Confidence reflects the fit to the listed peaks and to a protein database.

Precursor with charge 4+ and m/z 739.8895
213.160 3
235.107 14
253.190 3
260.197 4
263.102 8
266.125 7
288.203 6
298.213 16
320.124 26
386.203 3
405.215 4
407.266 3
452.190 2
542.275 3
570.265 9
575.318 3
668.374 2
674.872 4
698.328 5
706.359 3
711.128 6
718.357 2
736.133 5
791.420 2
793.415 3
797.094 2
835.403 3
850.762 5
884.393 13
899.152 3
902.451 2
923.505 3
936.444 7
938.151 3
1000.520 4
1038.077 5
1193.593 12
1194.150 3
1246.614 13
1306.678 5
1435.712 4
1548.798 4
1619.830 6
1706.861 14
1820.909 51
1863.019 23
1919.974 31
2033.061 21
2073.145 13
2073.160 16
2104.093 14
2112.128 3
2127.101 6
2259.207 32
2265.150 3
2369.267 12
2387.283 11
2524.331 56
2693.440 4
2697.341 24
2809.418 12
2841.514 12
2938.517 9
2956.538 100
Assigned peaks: y(2) = 260.20, y(3) = 407.27, y(16) = 1863.02, y(18) = 2073.15, y(20) = 2259.21, y(21) = 2387.28, y(21)²⁺ = 1194.15, y(22) = 2524.33, y(25) = 2841.51, y(25)⁴⁺ = 711.13, b(2) = 263.10, b(3) = 320.12, b(5) = 570.27, b(6) = 698.33, b(8) = 884.39, b(23)³⁺ = 850.76, b(24) = 2697.34, y(16)-NH3²⁺ = 923.51, y(21)-H2O = 2369.27, a(2) = 235.11, a(5) = 542.28, parent = 2956.54, internal HQGE = 452.19
Putative peptide: DFGIHQGEPIGAMVTLRREEAIEFLK
Assignment confidence: 90%
Lower-ranked matches: n/a
Chemical formula: C132H210N36O39S | Calculated mass: 2955.5277 Da | Error: +0.4 ppm | Cleavages seen: 10 of 25 | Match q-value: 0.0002 | Protein match: Large ribosomal subunit protein uL5 (rpl5p, A0A060HM94) | Species: Nitrososphaera viennensis | Observed mass: 2955.529 Da | Order not fixed by the main ion series: G7-E8, P9-I10, G11-E23, L25-K26

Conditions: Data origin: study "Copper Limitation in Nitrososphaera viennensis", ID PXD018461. Source species: Nitrososphaera viennensis EN76. Sample conditions: strain: EN76; material: cells; treatment: copper limitation (TETA chelator); time: 13 days; extract: TRIzol protein extract. Protein cleavage by trypsin. Analysis was carried out on Q Exactive Plus. These are deconvoluted peaks, so an ion of higher charge, the precursor included, can appear at its 1+ m/z.